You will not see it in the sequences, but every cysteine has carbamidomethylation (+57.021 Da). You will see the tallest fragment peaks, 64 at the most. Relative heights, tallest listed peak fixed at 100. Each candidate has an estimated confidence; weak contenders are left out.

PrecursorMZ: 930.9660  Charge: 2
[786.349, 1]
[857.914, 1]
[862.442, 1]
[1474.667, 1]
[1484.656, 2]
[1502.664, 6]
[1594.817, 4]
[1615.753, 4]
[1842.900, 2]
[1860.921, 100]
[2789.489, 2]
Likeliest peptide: HEGPEVHVECQTVIVK
Assignment confidence: probable
Mods: only the fixed ones
Calculated monoisotopic mass: 1859.9200 Da
Explained intensity: 97%
Bond coverage: 6 of 15
Observed mass: 1859.917 Da
Order not fixed by the main ion series: G3-H7, V8-V13
Matched peaks: [(1594.82, "y14"), (862.44, "y15^2+ +E"), (786.35, "b7"), (1502.66, "b13"), (1615.75, "b14 +I"), (857.91, "b15^2+ +V"), (1484.66, "b13-H2O"), (1474.67, "a13"), (1860.92, "prec")]

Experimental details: Digested with trypsin. Spectra were acquired on timsTOF Pro.